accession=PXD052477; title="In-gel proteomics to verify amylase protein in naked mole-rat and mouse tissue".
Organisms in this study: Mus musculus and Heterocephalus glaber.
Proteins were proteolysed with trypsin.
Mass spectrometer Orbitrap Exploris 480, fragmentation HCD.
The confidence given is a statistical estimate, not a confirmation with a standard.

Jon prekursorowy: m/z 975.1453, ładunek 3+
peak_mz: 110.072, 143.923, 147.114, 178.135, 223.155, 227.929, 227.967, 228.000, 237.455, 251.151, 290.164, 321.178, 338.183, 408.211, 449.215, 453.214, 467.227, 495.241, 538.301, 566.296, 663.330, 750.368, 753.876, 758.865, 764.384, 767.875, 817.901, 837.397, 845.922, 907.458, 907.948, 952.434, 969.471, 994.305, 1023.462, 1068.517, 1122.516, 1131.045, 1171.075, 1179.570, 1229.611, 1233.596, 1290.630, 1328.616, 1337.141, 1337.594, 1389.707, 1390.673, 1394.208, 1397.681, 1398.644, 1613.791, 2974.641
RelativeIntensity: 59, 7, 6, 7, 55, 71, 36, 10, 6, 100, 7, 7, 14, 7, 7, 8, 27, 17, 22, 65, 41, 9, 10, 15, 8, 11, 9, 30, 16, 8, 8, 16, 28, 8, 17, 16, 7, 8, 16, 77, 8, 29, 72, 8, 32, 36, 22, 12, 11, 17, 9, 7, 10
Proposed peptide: HLSEVPSC(pam)SVSISHVGPIADSSPASSSSK
Confidence in the match: moderate, 70%
Peak annotations: b2 251.151 | b23++ 1179.570 | y14 1290.630 | b5 566.296 | immonium H 110.072 | a2 223.155 | y7 663.330 | y27++ 1337.141 | y9 837.397 | y13 1233.596 | precursor-NH3+++ 969.471 | b4 467.227 | y15 1389.707 | a5 538.301 | y11 1023.462 | b13 1397.681 | y5 495.241 | y10 952.434 | y24-NH3++ 1171.075 | b16++ 845.922 | b14-H2O++ 758.865 | b3 338.183 | b14++ 767.875 | b7 750.368 | b22++ 1131.045 | y27-NH3++ 1328.616 | y19++ 907.458 | y3 321.178 | y4 408.211 | y17 1613.791 | y23-NH3++ 1122.516 | b4-H2O 449.215 | y1 147.114